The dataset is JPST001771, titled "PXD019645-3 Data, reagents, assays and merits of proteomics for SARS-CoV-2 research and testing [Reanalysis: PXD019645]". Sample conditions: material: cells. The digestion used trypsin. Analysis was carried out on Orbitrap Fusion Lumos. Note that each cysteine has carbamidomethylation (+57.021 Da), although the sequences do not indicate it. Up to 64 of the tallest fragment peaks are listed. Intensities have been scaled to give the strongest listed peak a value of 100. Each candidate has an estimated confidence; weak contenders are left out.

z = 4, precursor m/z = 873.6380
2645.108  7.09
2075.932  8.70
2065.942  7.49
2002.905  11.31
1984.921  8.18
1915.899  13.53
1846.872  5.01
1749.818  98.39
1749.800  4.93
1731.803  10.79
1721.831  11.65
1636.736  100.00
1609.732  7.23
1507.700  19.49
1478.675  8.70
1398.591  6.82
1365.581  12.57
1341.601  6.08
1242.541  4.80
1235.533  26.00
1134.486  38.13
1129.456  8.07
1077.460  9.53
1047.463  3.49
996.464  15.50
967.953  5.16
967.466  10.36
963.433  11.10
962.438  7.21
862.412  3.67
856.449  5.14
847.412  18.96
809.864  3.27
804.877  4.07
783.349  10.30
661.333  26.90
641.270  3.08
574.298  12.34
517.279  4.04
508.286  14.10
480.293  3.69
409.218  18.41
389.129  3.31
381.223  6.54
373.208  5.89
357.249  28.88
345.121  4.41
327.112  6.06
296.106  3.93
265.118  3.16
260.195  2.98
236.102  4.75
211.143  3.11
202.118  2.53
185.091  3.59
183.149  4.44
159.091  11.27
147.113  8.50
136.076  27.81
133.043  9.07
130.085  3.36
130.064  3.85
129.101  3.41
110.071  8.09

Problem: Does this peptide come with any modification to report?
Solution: No modifications to list.

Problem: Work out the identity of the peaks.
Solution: 147.11 (y1 +K), 260.20 (y2 +L), 357.25 (y3 +P), 517.28 (y4 +C), 574.30 (y5 +G), 661.33 (y6 +S), 847.41 (y7 +W), 962.44 (y8 +D), 1077.46 (y9 +D), 1134.49 (y10 +G), 1235.53 (y11 +T), 1398.59 (y12 +Y), 409.22 (b4), 508.29 (b5 +V), 783.35 (b7 +CD), 996.46 (b9 +GR), 1507.70 (b14), 1636.74 (b15 +E), 1749.82 (b16 +L), 1846.87 (b17 +P), 1047.46 (b19++ +SC), 2645.11 (b24), 129.10 (y1-H2O), 130.09 (y1-NH3), 809.86 (b15-H2O++), 1731.80 (b16-H2O), 1915.90 (b18-H2O), 2075.93 (b19-H2O), 381.22 (a4), 480.29 (a5), 1721.83 (a16), 183.15 (internal LP-CO), 185.09 (internal PS), 211.14 (internal LP), 265.12 (internal YT), 327.11 (internal PSC-H2O), 345.12 (internal PSC), 389.13 (internal TGDD), 110.07 (imm. H), 133.04 (imm. C(cam)), 136.08 (imm. Y), 159.09 (imm. W)

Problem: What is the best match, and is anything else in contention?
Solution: ASLHVCDGRPPTSEELPSCYTGDDWSGCPLK
How sure: 99%
Also possible: none